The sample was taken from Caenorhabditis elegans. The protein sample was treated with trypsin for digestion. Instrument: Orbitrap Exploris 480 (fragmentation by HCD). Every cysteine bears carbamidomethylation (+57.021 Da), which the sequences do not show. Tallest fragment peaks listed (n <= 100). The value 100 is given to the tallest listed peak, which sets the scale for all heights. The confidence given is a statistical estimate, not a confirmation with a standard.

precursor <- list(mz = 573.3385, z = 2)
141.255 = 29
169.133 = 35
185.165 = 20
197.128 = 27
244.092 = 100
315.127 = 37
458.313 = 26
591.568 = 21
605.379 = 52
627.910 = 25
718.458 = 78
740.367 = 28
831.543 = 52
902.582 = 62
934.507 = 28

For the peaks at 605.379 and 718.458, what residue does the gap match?
The two peaks differ by 113.079; this matches leucine or isoleucine (L/I), residue mass 113.084.

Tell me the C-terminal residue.
Arginine, symbol R.

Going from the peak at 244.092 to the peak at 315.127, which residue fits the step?
Peak-to-peak difference 71.035; matches alanine (A), residue mass 71.037.

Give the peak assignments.
244.092: b2; 315.127: b3; 458.313: y4; 605.379: y5; 718.458: y6; 831.543: y7; 902.582: y8

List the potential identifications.
NEALLFIIGR
ID confidence: 99%
Alternatives: n/a

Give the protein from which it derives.
ARID domain-containing protein (let-526, J7SA49), residues 1292 to 1301.

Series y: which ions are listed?
y4, y5, y6, y7 and y8.

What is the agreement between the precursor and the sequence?
The m/z should be 573.3375 in theory, so the error is +1.7 ppm.